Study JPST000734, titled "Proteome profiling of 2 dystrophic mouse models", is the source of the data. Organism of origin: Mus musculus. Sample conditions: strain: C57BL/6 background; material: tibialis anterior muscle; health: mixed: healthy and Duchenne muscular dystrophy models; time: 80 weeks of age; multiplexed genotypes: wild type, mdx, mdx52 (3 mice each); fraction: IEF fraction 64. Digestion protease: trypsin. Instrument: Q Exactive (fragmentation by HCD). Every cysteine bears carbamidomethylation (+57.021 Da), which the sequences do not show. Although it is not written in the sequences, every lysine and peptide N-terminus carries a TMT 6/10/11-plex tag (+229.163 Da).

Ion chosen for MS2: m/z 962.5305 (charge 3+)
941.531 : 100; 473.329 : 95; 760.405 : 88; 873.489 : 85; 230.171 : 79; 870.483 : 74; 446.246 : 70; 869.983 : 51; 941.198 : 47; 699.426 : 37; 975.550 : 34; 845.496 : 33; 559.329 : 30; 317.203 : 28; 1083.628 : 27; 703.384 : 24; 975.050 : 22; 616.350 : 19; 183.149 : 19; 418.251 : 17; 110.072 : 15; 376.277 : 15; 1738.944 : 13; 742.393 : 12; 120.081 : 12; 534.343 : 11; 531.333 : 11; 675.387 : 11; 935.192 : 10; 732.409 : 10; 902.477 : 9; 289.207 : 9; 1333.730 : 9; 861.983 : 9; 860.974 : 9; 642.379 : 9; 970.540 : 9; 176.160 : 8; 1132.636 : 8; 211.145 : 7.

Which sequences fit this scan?
* SELGSGLPLPSM[Oxidation]STSEVLRPEPK, confident, 99%

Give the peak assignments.
941.531: precursor-CH4SO^3 iso1, 473.329: y2, 760.405: b6, 873.489: b7, 230.171: intact tag, 446.246: b2, 941.198: precursor-CH4SO^3, 699.426: y4, 845.496: a7, 559.329: b3, 317.203: b1, 1083.628: b9, 703.384: b5, 616.350: b4, 183.149: int. LP-CO, 418.251: a2, 376.277: y1, 742.393: b6-H2O, 534.343: y7^2, 531.333: a3, 675.387: a5, 732.409: a6, 289.207: a1, 642.379: y9^2, 970.540: b8, 211.145: int. LP

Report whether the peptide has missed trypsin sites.
None.